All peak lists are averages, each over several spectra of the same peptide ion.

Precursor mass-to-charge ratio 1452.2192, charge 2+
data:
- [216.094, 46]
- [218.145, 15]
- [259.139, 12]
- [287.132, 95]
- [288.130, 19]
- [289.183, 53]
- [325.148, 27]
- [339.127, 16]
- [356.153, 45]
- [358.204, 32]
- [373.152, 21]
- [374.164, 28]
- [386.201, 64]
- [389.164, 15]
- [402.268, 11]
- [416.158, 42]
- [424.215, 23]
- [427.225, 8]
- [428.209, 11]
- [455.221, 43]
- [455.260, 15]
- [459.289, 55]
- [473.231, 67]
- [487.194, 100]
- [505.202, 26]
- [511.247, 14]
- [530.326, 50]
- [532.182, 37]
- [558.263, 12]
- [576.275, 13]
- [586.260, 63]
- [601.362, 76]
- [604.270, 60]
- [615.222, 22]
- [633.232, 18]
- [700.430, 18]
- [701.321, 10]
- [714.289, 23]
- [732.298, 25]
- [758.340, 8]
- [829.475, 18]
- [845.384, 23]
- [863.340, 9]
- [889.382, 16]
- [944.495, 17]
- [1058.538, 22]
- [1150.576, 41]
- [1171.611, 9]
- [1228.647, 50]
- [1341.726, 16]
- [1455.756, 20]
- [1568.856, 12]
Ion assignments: 218.145 -> y2 | 289.183 -> y3 | 402.268 -> y4 | 459.289 -> y5 | 530.326 -> y6 | 601.362 -> y7 | 700.430 -> y8 | 829.475 -> y9 | 944.495 -> y10 | 1058.538 -> y11 | 1171.611 -> y12 | 1228.647 -> y13 | 1341.726 -> y14 | 1455.756 -> y15 | 1568.856 -> y16 | 1150.576 -> y23^2 | 216.094 -> b3 | 287.132 -> b4 | 386.201 -> b5 | 473.231 -> b6 | 604.270 -> b7 | 701.321 -> b8 | 758.340 -> b9 | 889.382 -> b10 | 455.221 -> b6-H2O | 586.260 -> b7-H2O | 259.139 -> a4 | 358.204 -> a5 | 576.275 -> a7 | 373.152 -> internal-SMPG | 532.182 -> internal-PGMMD | 633.232 -> internal-PGMMDT | 288.130 -> b4 M+1
Best candidate: SGAAVSMPGMMDTVLNLGLNDEVAAGLAAK 99%
Modified residues: none | Chemical formula: C122H207N33O42S3 | Intensity explained: 70% | Residues the ladder does not order: S1-A3, M11-V14, A29-K30

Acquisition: The sample was sourced from Zea mays. Fragmentation was carried out by CID.